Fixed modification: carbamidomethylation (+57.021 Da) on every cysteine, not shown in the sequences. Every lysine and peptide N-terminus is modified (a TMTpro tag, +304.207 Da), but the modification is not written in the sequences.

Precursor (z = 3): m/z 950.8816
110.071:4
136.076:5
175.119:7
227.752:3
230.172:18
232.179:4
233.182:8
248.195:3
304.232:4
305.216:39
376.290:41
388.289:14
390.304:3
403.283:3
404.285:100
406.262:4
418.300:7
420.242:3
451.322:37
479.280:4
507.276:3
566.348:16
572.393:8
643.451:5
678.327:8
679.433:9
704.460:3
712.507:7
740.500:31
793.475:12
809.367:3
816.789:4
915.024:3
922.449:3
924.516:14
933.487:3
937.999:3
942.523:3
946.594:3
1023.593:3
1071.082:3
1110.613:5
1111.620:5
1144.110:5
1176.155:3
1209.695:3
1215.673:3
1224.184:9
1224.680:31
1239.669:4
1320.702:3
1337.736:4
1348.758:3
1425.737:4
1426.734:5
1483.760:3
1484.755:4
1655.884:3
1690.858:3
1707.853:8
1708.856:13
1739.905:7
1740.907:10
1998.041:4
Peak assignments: 451.322 [y_1 +K], 566.348 [y_2 +D], 679.433 [y_3 +L], 793.475 [y_4 +N], 924.516 [y_5 +M], 1023.593 [y_6 +V], 1110.613 [y_7 +S], 1239.669 [y_8 +E], 1425.737 [y_10 +GE], 1707.853 [y_13 +PNA], 1224.184 [y_17++], 404.285 [b_1 +V], 572.393 [b_5++], 1215.673 [y_17-NH3++], 704.460 [b_8-H2O++], 376.290 [a_1], 643.451 [internal PIK], 740.500 [internal PPIK], 305.216 [intact tag], 1111.620 [y_7 M+1], 1426.734 [y_10 M+1], 1708.856 [y_13 M+1]
Top hit: VPPIKPNAGEESVMNLDK, 0.99
Mass error: +3.1 ppm; Matched intensity: 62%; Backbone bonds with an ion: 11 of 17; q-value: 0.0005

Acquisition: Organism: Homo sapiens. Sample conditions: material: cells. The sample was digested using trypsin. The peptide ions were fragmented by HCD.